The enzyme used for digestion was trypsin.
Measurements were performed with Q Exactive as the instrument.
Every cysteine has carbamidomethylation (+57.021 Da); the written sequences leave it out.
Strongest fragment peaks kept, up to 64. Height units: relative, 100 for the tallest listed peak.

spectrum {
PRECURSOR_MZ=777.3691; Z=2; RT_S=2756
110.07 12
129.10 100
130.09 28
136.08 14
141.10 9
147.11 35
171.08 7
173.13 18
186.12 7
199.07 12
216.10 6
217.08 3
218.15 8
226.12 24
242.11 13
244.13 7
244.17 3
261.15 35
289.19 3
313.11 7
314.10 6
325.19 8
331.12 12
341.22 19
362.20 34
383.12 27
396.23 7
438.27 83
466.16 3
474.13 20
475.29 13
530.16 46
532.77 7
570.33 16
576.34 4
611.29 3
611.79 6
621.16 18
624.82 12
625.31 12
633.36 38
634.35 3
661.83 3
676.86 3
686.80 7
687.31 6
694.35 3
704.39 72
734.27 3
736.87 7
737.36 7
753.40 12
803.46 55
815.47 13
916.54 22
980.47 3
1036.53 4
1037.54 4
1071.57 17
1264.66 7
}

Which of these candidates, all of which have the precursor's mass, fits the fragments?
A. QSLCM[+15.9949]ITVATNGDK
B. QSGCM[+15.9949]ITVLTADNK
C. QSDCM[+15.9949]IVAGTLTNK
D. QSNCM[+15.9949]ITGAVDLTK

Select C (QSDCM[+15.9949]IVAGTLTNK). Matches among the b and y ions: 2 for A, 3 for B, 11 for C and 2 for D.

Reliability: 0.99
Annotation: y1-H2O at 129.10 | y1-NH3 at 130.09 | y1 at 147.11 | b2-NH3 at 199.07 | b2 at 216.10 | y2-NH3 at 244.13 | y2 at 261.15 | b3-H2O at 313.11 | b3-NH3 at 314.10 | b3 at 331.12 | int. IVAG at 341.22 | y3 at 362.20 | b4-NH3 at 474.13 | y4 at 475.29 | y5 at 576.34 | b5-NH3 at 621.16 | y6 at 633.36 | y7 at 704.39 | y8 at 803.46 | y9 at 916.54